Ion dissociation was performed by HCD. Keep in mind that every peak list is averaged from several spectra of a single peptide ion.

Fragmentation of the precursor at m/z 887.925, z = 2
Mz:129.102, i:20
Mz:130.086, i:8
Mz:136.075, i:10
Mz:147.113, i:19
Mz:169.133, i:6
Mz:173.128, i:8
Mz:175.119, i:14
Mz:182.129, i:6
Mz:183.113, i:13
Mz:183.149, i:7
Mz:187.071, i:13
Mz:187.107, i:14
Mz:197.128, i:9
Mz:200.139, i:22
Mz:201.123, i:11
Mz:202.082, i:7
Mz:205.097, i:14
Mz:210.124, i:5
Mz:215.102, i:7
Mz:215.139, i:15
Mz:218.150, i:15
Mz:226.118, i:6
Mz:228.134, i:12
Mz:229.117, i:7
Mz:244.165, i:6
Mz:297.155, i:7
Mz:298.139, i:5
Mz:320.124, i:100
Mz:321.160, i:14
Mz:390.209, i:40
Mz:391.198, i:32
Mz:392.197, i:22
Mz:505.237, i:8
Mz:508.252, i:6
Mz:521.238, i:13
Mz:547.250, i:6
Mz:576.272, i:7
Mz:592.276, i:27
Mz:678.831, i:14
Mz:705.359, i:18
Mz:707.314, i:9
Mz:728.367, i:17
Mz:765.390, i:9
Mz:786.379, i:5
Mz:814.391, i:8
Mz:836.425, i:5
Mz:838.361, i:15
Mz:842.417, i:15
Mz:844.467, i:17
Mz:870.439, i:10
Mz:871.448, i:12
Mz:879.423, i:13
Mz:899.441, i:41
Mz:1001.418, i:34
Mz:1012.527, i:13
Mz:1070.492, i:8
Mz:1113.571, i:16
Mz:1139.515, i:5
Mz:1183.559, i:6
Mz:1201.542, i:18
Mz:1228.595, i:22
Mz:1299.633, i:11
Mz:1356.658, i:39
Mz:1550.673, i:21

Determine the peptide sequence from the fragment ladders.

The precursor, m/z 887.925 with charge state 2+, has neutral mass 1773.835 Da.

Series: y; read from: C-terminus; start: water plus a proton (19.018):
y1 147.113: +128.095 = K
y2 218.150: +71.037 = A
y3 321.160: +103.010 = C
y4 392.197: +71.037 = A
y5 521.238: +129.041 = E
y6 592.276: +71.038 = A
y7 705.359: +113.083 = L/I
y8 842.417: +137.058 = H
y9 899.441: +57.024 = G
y10 1012.527: +113.086 = L/I
y11 1113.571: +101.044 = T
y12 1228.595: +115.024 = D
y13 1299.633: +71.038 = A
y14 1356.658: +57.025 = G
Step from the last y ion to MH+: 418.18 = an unassigned stretch

From the N-terminus, the b series, with one proton (1.007) as its origin:
b2 205.097: +204.090 = possibly F + G (order not shown)
b3 320.124: +115.027 = D
b? 547.250: +227.126 = possibly A + R, or L/I + N, or Q + V (order not shown)
b? 1070.492: +523.242 = an unassigned stretch

The complement of y 1356.658 lies 99.07 from b 320.124: V

What the steps support is [204.090 Da]DVGADTLGHLAEACAK; they leave the rest open. Read L as L or I.

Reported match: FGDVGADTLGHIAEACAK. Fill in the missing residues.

FG weighs 204.090, for the gap of 204.090.
Total: 1773.836 Da calculated, 1773.835 Da from the precursor.

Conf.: confident
Peaks accounted for: {"129.102": "y1-H2O+", "130.086": "y1-NH3+", "147.113": "y1+", "187.071": "int(AD)", "187.107": "int(DV-CO)", "197.128": "int(TL-H2O)", "200.139": "y2-H2O+", "201.123": "y2-NH3+", "205.097": "b2+", "215.102": "int(DV)", "215.139": "int(TL)", "218.150": "y2+", "228.134": "int(VGA)", "320.124": "b3+", "321.160": "y3+", "392.197": "y4+", "521.238": "y5+", "547.250": "b6+", "592.276": "y6+", "678.831": "y14++", "705.359": "y7+", "728.367": "y15++", "814.391": "y17++", "842.417": "y8+", "899.441": "y9+", "1012.527": "y10+", "1070.492": "b11+", "1113.571": "y11+", "1228.595": "y12+", "1299.633": "y13+", "1356.658": "y14+"}